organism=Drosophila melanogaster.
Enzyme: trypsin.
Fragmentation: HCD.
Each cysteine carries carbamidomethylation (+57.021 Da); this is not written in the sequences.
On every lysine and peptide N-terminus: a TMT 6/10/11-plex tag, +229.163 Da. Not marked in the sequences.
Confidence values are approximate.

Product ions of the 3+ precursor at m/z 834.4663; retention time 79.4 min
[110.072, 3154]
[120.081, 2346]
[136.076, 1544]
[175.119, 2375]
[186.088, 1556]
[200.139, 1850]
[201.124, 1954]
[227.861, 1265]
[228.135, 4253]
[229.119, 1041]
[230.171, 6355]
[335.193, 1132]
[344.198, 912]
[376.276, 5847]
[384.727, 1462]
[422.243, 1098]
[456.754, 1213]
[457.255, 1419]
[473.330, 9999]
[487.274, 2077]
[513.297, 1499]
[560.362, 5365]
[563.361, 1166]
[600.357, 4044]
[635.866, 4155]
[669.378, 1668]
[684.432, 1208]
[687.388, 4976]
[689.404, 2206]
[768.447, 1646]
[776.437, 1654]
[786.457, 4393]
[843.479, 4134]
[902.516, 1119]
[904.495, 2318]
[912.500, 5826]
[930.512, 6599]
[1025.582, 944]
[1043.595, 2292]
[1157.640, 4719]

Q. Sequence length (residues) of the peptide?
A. Length: 20 residues.

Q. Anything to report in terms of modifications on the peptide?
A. None to report.

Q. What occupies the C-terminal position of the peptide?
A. Lysine, i.e. K.

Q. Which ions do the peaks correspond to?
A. 200.139 is IN-CO internal | 201.124 is IS internal | 228.135 is IN internal | 229.119 is DL internal | 230.171 is whole tag | 376.276 is y1+ | 473.330 is y2+ | 487.274 is b2+ | 560.362 is y3+ | 600.357 is b3+ | 669.378 is b4-H2O+ | 687.388 is b4+ | 689.404 is y4+ | 768.447 is b5-H2O+ | 776.437 is y5+ | 786.457 is b5+ | 843.479 is b6+ | 902.516 is a7+ | 904.495 is y7+ | 912.500 is b7-H2O+ | 930.512 is b7+ | 1025.582 is b8-H2O+ | 1043.595 is b8+ | 1157.640 is b9+

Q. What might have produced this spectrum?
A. QEISVGSINLVDLAGSESPK
Probability correct: 99%
Next best: none close

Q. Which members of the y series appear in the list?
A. y1, y2, y3, y4, y5 and y7.